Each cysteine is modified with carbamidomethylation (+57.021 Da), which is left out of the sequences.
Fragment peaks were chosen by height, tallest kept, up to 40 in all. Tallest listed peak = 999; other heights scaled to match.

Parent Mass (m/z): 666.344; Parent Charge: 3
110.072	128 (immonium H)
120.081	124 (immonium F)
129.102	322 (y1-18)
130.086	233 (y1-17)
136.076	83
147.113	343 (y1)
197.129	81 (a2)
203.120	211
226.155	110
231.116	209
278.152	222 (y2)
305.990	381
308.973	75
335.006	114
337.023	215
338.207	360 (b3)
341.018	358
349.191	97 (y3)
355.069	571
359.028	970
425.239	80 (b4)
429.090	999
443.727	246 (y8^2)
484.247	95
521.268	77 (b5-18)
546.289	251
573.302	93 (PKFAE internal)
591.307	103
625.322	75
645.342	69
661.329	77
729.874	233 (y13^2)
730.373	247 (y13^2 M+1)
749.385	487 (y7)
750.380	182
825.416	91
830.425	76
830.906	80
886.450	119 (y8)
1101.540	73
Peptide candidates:
  (pyro)-QILSNPKFAEHGETLAMK 0.90
Chemical formula: C89H141N23O27S; Matched intensity: 39%; Backbone bonds with an ion: 8 of 17; Protein match: N-alpha-acetyltransferase 15, NatA auxiliary subunit (NAA15, Q9BXJ9); Protein positions: 35-52; Order taken from the database: Q1-L3, P6-E10, G12-L15

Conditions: The sample was obtained from Homo sapiens. Peptides were produced with trypsin as the protease. Peptide fragmentation: HCD.